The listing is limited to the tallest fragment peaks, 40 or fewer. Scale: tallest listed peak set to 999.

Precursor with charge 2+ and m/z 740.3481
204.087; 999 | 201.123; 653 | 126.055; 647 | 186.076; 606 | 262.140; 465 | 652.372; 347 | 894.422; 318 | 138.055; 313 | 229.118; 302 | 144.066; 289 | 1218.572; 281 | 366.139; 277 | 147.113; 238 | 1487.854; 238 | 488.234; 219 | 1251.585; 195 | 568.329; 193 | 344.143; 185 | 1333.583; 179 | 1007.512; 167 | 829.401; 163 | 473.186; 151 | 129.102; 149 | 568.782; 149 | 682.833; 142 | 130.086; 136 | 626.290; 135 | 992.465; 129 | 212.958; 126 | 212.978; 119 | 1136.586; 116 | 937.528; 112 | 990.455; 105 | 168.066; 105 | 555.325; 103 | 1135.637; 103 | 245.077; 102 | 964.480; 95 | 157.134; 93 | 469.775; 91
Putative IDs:
1) DLDELSRYPEDK [99%]
Modifications: none | Theoretical neutral mass: 1478.6889 Da | Bonds covered: 9 of 11 | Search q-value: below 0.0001 | Protein: Matrin 3 (MATR3, A0AAA9TE63) | Organism: Bos taurus | Stretches of unproven order: S6-R7, P9-E10
Fragment matches:
y1: 147.11
y2: 262.14
y4: 488.23
y7: 894.42
y8: 1007.51
y9++: 568.78
y10: 1251.59
y10++: 626.29
y11++: 682.83
b2: 229.12
b3: 344.14
b4: 473.19
b7: 829.40
b8: 992.47
b10: 1218.57
b11: 1333.58
y1-H2O: 129.10
y1-NH3: 130.09
a2: 201.12
int DE: 245.08

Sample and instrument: The sample under study is from Bos taurus. The sample: strain: German Holstein; material: kidney cortex and medulla; medium: total mixed ration, 15% crude protein. Digested with trypsin. Note that the instrument was Q Exactive HF.